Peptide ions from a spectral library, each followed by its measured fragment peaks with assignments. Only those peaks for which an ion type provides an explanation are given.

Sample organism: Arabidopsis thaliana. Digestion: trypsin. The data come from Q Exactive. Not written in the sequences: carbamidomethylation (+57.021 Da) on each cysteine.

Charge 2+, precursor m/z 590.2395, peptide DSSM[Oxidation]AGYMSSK
129.103	497	y1-H2O
130.087	209	y1-NH3
136.076	262	immonium Y
147.114	495	y1
175.073	359	a2
185.057	141	b2-H2O
203.067	146	b2
216.136	56	y2-H2O
219.081	62	int M[Oxidation]A
234.146	323	y2
235.076	164	int SM[Oxidation]
272.089	360	b3-H2O
321.178	605	y3
419.124	122	b4-H2O
434.208	111	y4-H2O
452.217	345	y4
615.282	198	y5
672.306	767	y6
725.334	45	y7-H2O
743.343	999	y7
826.374	177	y8-CH4SO
890.375	173	y8
913.407	156	y9-CH4SO
Match probability: 99%

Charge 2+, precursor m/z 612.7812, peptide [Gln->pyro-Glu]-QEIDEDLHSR
158.093	30	y1-NH3
175.120	243	y1
201.124	40	int ID-CO
213.088	33	a2
217.083	43	int DE-CO
229.119	241	int ID
241.083	147	b2
245.079	214	int DE
251.152	40	int LH
262.152	507	y2
314.167	39	y5(2+)
326.173	108	a3
342.095	48	int DED-H2O
354.167	131	b3
358.162	51	int EID
360.105	223	int DED
369.683	268	y6-H2O(2+)
378.686	92	y6(2+)
381.199	31	y3-H2O
382.188	32	y3-NH3
399.212	595	y3
436.202	201	y7(2+)
469.196	156	b4
473.190	57	int IDED
492.742	60	y8(2+)
512.298	639	y4
598.238	38	b5
603.775	51	precursor-H2O(2+)
627.325	556	y5
738.366	166	y6-H2O
756.368	516	y6
853.378	51	y7-H2O
871.390	999	y7
984.477	88	y8
Match probability: 99%

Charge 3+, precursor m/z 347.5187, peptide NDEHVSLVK
129.103	338	y1-H2O
130.087	369	y1-NH3
147.113	999	y1
173.129	496	int SL-CO
201.125	144	int SL
246.183	89	y2
341.718	23	y6(2+)
359.268	34	y3
397.235	38	y7-H2O(2+)
446.298	42	y4
545.369	25	y5
Match probability: 99%